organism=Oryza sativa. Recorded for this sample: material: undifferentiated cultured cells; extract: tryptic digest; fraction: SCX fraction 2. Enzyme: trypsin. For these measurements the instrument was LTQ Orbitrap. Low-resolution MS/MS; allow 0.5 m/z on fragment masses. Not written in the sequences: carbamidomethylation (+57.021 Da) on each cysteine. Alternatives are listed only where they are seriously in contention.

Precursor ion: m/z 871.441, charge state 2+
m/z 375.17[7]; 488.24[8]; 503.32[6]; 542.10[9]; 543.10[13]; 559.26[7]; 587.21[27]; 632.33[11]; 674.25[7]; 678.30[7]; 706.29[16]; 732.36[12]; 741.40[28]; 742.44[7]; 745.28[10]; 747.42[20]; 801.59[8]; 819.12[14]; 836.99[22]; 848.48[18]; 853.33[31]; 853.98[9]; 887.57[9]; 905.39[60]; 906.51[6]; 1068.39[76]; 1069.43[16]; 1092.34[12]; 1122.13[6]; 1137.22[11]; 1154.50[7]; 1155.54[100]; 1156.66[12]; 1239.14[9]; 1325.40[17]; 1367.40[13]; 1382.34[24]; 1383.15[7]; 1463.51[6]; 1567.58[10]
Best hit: LFVGGLSYGTDEQSLR
How sure: very high
Modifications: none | Explained intensity: 72% | Bond coverage: 12 of 15 | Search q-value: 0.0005 | Protein match: Os12g0502200 protein (LOC_Os12g31800, Q2QQ97) | Protein positions: 33-48 | Organism: Oryza sativa | Observed mass: 1740.867 Da | Stretches of unproven order: L1-F2, G5-L6, S14-L15
Fragment annotation:
mz,ion
375.17,y3+
503.32,y4+
632.33,y5+
747.42,y6+
848.48,y7+
905.39,y8+
1068.39,y9+
1155.54,y10+
1325.40,y12+
1382.34,y13+
741.40,y14++
587.21,b6+
674.25,b7+
1367.40,b13+
1567.58,b15+
1463.51,y14-H2O+
732.36,y14-H2O++
1092.34,b11-H2O+
559.26,a6+
906.51,y8+ M+1
1069.43,y9+ M+1
1156.66,y10+ M+1
1383.15,y13+ M+1